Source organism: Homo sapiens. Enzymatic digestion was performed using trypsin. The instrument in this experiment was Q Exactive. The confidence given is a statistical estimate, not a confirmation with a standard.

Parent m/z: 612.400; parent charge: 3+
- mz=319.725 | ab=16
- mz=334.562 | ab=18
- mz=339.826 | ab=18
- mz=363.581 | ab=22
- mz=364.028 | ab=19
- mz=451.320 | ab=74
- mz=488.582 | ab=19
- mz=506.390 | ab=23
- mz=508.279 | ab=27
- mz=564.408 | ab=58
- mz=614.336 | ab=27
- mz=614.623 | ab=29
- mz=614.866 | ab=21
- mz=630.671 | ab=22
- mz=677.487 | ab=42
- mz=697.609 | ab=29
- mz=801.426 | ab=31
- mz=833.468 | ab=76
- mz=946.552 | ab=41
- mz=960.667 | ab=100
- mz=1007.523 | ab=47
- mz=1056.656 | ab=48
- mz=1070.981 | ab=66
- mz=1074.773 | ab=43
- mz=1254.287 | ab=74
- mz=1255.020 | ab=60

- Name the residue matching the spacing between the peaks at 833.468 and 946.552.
  Gap: 113.084 | Match: leucine or isoleucine (L/I) | Residue mass: 113.084

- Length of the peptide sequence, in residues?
  Peptide length = 11 residues.

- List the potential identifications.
  [TMTpro]-TALENLIVLLK[TMTpro] (prob. 0.99)

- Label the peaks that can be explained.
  {"y(1)": 451.320, "y(2)": 564.408, "y(3)": 677.487, "b(5)": 833.468, "b(6)": 946.552}

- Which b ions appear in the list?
  b5 and b6.

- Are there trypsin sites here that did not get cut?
  Zero.